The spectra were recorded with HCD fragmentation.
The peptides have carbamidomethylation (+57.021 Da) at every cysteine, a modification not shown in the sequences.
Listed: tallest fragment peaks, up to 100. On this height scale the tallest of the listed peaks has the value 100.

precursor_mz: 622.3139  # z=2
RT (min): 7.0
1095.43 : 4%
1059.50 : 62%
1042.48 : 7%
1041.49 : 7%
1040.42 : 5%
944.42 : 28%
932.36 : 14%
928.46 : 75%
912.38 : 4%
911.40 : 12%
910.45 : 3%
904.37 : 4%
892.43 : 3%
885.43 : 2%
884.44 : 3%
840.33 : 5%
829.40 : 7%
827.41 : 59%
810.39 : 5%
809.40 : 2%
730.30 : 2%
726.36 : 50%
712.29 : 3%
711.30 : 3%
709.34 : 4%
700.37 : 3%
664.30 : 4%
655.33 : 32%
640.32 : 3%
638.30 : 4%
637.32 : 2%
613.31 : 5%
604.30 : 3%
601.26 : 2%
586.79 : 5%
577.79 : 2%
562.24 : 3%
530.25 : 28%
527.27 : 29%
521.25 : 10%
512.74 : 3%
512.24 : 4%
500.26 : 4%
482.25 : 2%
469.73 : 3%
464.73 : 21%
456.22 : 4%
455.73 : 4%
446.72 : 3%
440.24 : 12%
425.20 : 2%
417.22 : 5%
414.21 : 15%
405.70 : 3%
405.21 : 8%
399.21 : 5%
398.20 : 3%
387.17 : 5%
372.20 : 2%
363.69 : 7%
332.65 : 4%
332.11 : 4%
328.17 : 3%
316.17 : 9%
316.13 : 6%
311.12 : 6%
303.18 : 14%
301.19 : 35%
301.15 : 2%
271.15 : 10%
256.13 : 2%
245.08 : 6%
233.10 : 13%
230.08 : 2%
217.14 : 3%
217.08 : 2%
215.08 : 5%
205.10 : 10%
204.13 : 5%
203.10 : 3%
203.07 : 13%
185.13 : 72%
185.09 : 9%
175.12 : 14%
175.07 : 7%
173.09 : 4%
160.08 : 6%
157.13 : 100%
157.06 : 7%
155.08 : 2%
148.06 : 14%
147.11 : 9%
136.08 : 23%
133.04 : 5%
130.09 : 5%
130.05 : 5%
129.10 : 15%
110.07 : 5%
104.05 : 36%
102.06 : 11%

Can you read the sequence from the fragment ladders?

The precursor, m/z 622.3139 with charge state 2+, has neutral mass 1242.613 Da.

y ions: C-terminus first, starting mass water plus a proton (19.018):
y1 175.12: +156.10 = R
y2 303.18: +128.06 = Q
y3 440.24: +137.06 = H
y4 527.27: +87.03 = S
y5 655.33: +128.06 = Q
y6 726.36: +71.03 = A
y7 827.41: +101.05 = T
y8 928.46: +101.05 = T
y9 1059.50: +131.04 = M
From the last y ion to the whole peptide (MH+): 184.12 = tentatively A + L/I, order unknown

b ions, from the N-terminus, starting at a proton (1.007):
b2 185.13: +184.12 = tentatively A + L/I, order unknown
b3 316.17: +131.04 = M
b4 417.22: +101.05 = T

Together the steps give (184.12 Da)MTTAQSHQR, with each open stretch written as its mass.

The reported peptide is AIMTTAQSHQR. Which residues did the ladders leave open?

184.12 = AI (calculated 184.121)
Total: 1242.614 Da calculated, 1242.613 Da from the precursor.

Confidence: very strong
Matched peaks:
104.05 imm. M
110.07 imm. H
155.08 int TA-H2O
157.13 a2+
173.09 int TA
175.12 y1+
185.09 int TT-H2O
185.13 b2+
203.10 int TT
205.10 int MT-CO
215.08 int MT-H2O
233.10 int MT
301.15 int TAQ
303.18 y2+
316.17 b3+
328.17 y5++
363.69 y6++
399.21 b4-H2O+
405.21 y7-H2O++
405.70 y7-NH3++
414.21 y7++
417.22 b4+
440.24 y3+
455.73 y8-H2O++
456.22 y8-NH3++
464.73 y8++
500.26 b5-H2O+
521.25 y9-H2O++
527.27 y4+
530.25 y9++
577.79 y10-H2O++
586.79 y10++
613.31 precursor-H2O++
637.32 y5-H2O+
638.30 y5-NH3+
655.33 y5+
709.34 y6-NH3+
726.36 y6+
809.40 y7-H2O+
810.39 y7-NH3+
827.41 y7+
910.45 y8-H2O+
928.46 y8+
1041.49 y9-H2O+
1042.48 y9-NH3+
1059.50 y9+